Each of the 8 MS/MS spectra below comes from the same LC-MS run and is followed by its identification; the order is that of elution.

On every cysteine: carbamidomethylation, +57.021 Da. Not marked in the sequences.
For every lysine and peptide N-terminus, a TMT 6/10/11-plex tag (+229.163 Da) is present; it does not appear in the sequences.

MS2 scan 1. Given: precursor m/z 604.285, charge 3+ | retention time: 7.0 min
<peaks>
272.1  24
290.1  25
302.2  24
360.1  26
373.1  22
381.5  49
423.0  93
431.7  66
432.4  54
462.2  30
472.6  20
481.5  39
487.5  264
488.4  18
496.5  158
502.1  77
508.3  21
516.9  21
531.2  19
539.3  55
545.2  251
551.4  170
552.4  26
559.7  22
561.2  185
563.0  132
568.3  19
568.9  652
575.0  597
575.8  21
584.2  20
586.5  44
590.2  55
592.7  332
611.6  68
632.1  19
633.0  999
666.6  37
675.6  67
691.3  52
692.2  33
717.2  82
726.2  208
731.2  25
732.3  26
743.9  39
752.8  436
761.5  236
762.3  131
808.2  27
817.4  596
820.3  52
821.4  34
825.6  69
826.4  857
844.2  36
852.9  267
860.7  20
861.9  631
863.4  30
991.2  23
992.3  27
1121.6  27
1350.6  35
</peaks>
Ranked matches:
* TTEAETEETQTAEAA, fairly high
Elemental formula: C70[13C]4H120N17[15N]O34; Calculated monoisotopic mass: 1809.8319 Da; Measured neutral mass: 1809.833 Da; Order not shown by the fragments: T1-T2, E3-E7
Assigned peaks:
290.1: y3
462.2: y5
590.2: y6
691.3: y7
820.3: y8
432.4: b2
496.5: b7^2+
675.6: b10^2+
726.2: b11^2+
826.4: b13^2+
861.9: b14^2+
272.1: y3-H2O
487.5: b7-H2O^2+
752.8: b12-H2O^2+
561.2: b3 or b8^2+
717.2: b11-H2O^2+ or b11-NH3^2+
761.5: b5 or b12^2+
821.4: y8 iso1

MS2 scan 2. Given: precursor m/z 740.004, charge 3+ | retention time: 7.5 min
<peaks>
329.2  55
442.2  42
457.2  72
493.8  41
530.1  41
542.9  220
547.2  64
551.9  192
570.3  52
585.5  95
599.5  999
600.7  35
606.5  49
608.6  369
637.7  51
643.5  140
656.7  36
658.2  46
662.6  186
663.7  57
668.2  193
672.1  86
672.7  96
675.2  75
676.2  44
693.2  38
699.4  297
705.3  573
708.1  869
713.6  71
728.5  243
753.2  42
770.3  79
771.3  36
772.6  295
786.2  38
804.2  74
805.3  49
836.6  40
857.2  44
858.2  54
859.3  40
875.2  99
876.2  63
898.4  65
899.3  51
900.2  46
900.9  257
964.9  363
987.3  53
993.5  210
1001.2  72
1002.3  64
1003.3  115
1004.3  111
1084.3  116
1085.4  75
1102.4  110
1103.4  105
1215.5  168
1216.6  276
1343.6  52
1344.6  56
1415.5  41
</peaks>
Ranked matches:
* GPEEDDETIQAEQQQGQS, fairly high
Elemental formula: C86[13C]4H141N24[15N]O40; Calculated monoisotopic mass: 2216.9872 Da; Measured neutral mass: 2216.990 Da; Order not shown by the fragments: G1-E7, G16-S18
Assigned peaks:
547.2: y5
675.2: y6
804.2: y7
875.2: y8
1003.3: y9
1001.2: b7
1102.4: b8
551.9: b8^2+
1215.5: b9
608.6: b9^2+
1343.6: b10
672.7: b10^2+
708.1: b11^2+
772.6: b12^2+
900.9: b14^2+
964.9: b15^2+
530.1: y5-NH3
658.2: y6-NH3
786.2: y7-H2O
858.2: y8-NH3
1084.3: b8-H2O
599.5: b9-H2O^2+
805.3: y7 iso1
876.2: y8 iso1
1085.4: b8-H2O iso1

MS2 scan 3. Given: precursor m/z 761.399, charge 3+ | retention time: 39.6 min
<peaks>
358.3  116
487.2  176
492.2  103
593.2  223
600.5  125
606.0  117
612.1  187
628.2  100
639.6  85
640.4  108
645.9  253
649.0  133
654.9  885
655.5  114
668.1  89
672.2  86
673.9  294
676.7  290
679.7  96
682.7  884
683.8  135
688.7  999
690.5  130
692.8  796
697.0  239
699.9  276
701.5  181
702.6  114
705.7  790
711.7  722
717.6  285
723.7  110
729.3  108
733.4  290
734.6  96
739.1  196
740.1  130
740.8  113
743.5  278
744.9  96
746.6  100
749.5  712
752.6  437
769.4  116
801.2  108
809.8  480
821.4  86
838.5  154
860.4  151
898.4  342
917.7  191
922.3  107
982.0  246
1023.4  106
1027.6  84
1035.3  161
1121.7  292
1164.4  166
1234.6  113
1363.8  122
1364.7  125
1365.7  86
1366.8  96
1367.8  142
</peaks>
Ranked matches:
* IALLEEENSRPHTNETSL, high
Elemental formula: C94[13C]4H161N26[15N]O35; Calculated monoisotopic mass: 2281.1753 Da; Measured neutral mass: 2281.175 Da; Order not shown by the fragments: I1-L4, N8-R10, P11-H12, S17-L18
Assigned peaks:
898.4: y8
628.2: y11^2+
640.4: b4
769.4: b5
1027.6: b7
809.8: b12^2+
860.4: b13^2+
917.7: b14^2+
982.0: b15^2+
688.7: b16^3+
692.8: y12^2+ or b10^2+
801.2: y7 or b12-H2O^2+

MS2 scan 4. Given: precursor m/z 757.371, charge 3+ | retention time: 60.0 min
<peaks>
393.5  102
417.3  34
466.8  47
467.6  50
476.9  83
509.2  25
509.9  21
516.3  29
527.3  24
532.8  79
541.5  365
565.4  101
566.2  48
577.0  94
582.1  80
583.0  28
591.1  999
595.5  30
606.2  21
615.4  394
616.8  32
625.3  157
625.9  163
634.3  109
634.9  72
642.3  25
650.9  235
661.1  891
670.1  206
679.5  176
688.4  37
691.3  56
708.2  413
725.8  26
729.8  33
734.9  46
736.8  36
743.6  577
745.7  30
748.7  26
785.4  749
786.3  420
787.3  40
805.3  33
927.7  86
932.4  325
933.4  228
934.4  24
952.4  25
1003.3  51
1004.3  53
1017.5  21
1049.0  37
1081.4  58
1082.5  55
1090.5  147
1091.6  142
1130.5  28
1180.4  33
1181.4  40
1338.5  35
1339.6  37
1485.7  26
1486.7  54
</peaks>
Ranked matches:
* FNAENM[Oxidation]EVSAFPGDVEIR, high
Elemental formula: C96[13C]4H153N24[15N]O33S; Calculated monoisotopic mass: 2269.0888 Da; Measured neutral mass: 2269.091 Da; Order not shown by the fragments: F1-E4, G13-D14, E16-R18
Assigned peaks:
417.3: y3
516.3: y4
688.4: y6
785.4: y7
393.5: y7^2+
932.4: y8
466.8: y8^2+
1003.3: y9
1090.5: y10
595.5: y11^2+
691.3: b4
805.3: b5
952.4: b6
476.9: b6^2+
1081.4: b7
541.5: b7^2+
1180.4: b8
591.1: b8^2+
634.3: b9^2+
1338.5: b10
1485.7: b11
743.6: b11^2+
927.7: b15^2+
650.9: y12-H2O^2+
625.3: b9-H2O^2+
661.1: b10-H2O^2+
670.1: b10^2+ or y6-H2O
786.3: y7 iso1
933.4: y8 iso1
1339.6: b10 iso1

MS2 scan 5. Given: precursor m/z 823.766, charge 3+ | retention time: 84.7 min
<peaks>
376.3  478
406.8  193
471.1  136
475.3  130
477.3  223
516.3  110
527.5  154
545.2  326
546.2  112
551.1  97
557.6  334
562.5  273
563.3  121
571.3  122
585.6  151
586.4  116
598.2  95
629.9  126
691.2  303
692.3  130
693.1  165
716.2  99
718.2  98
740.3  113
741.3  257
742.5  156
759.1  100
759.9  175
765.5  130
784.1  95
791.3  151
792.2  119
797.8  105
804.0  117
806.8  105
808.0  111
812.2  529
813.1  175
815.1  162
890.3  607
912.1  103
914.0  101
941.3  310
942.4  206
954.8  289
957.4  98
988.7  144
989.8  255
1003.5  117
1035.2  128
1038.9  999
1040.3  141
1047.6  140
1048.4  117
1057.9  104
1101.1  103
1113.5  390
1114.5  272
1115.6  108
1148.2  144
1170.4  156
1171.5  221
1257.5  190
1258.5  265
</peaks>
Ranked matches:
* DSIPVAELSASGPFESHDLLR, high
Elemental formula: C106[13C]4H174N27[15N]O36; Calculated monoisotopic mass: 2468.2750 Da; Measured neutral mass: 2468.276 Da; Order not shown by the fragments: D1-I3, P4-V5, A6-E7, L8-A10, P13-E15, S16-H17
Assigned peaks:
516.3: y4
740.3: y6
1113.5: y9
1170.4: y10
585.6: y10^2+
1257.5: y11
545.2: b3
741.3: b5
941.3: b7
1035.2: b18^2+
1148.2: b20^2+
546.2: b3 iso1
742.5: b5 iso1
942.4: b7 iso1
1114.5: y9 iso1

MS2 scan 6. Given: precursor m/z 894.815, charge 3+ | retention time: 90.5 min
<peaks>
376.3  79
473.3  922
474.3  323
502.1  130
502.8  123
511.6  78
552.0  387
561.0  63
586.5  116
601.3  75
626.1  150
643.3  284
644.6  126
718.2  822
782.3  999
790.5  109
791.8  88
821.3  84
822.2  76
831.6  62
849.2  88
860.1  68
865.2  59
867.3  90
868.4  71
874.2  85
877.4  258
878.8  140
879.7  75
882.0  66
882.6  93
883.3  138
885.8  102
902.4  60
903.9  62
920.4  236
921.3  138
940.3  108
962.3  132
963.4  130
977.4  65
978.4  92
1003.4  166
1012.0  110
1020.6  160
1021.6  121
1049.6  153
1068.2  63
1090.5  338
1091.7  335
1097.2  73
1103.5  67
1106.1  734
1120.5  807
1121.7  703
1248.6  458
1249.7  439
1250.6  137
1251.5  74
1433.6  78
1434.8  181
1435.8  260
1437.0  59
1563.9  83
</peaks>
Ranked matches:
* CTNSEVTVQPSPYLSFGLPK, high
Elemental formula: C115[13C]8H194N26[15N]2O36S; Calculated monoisotopic mass: 2681.4140 Da; Measured neutral mass: 2681.423 Da; Order not shown by the fragments: C1-E5, P10-S11, P12-L14
Assigned peaks:
376.3: y1
473.3: y2
586.5: y3
643.3: y4
790.5: y5
877.4: y6
626.1: y9^2+
1434.8: y11
718.2: y11^2+
782.3: y12^2+
831.6: y13^2+
882.0: y14^2+
821.3: b5
920.4: b6
1120.5: b8
1248.6: b9
903.9: b14^2+
1020.6: b16^2+
902.4: b6-H2O
1003.4: b7-H2O
1103.5: b8-NH3
474.3: y2 iso1
921.3: b6 iso1
1121.7: b8 iso1
1249.7: b9 iso1

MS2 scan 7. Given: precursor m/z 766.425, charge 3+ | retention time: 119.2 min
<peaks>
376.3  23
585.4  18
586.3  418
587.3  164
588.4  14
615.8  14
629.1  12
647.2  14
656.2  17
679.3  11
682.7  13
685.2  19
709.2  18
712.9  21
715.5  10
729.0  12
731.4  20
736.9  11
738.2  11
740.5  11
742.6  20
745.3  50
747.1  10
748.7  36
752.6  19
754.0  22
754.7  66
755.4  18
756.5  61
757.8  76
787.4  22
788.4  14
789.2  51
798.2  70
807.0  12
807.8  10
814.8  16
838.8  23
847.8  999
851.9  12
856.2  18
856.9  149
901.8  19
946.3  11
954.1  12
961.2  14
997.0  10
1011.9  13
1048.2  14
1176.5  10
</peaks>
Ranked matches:
* QEGPFFLDFNSTVPIK, fairly high
Elemental formula: C103[13C]8H167N21[15N]2O29; Calculated monoisotopic mass: 2296.2509 Da; Measured neutral mass: 2296.253 Da; Order not shown by the fragments: Q1-N10, T12-V13, P14-I15
Assigned peaks:
376.3: y1
586.3: y3
712.9: b10^2+
756.5: b11^2+
856.9: b13^2+
847.8: b13-H2O^2+
587.3: y3 iso1

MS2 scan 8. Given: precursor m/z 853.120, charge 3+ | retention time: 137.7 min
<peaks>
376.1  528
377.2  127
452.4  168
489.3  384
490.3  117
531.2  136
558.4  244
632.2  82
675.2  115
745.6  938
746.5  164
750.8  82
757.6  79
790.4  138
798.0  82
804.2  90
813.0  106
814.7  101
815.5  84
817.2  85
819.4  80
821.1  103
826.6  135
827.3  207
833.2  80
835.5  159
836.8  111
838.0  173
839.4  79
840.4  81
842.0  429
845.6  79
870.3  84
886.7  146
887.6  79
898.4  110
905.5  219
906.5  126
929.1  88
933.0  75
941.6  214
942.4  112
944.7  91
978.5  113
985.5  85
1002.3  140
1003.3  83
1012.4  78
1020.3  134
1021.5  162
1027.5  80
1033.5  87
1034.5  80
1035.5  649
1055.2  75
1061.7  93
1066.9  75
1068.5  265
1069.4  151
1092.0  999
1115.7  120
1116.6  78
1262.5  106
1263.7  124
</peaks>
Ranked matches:
* ATEPQM[Oxidation]VLFNLYDDWLK, high
Elemental formula: C113[13C]8H183N23[15N]2O33S; Calculated monoisotopic mass: 2556.3340 Da; Measured neutral mass: 2556.338 Da; Order not shown by the fragments: A1-E3, P4-L8, N10-L11, D14-W15
Assigned peaks:
376.1: y1
489.3: y2
790.4: y4
905.5: y5
1068.5: y6
531.2: b3
1115.7: b8
558.4: b8^2+
1262.5: b9
745.6: b11^2+
1035.5: b15^2+
1092.0: b16^2+
933.0: b14-H2O^2+
377.2: y1 iso1
490.3: y2 iso1
906.5: y5 iso1
1069.4: y6 iso1
1116.6: b8 iso1

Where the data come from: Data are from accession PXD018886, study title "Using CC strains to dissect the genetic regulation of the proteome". Biological source: Mus musculus. Liver lysed in urea/EPPS, reduced, alkylated, Lys-C/trypsin digested, TMT11plex labelled with pooled reference channel, basic pH reversed-phase fractionation (12 of 24 fractions), nanoLC on Accucore C18, Orbitrap Fusion Lumos SPS-MS3. Sample details: material: liver; strain: Collaborative Cross inbred strains (mixed); mixed: 10 Collaborative Cross mice of both sexes plus pooled reference channel. Digestion protease: trypsin. Mass spectrometer Orbitrap Fusion Lumos, fragmentation CID. Fragment masses are of low resolution, good to about 0.5 m/z.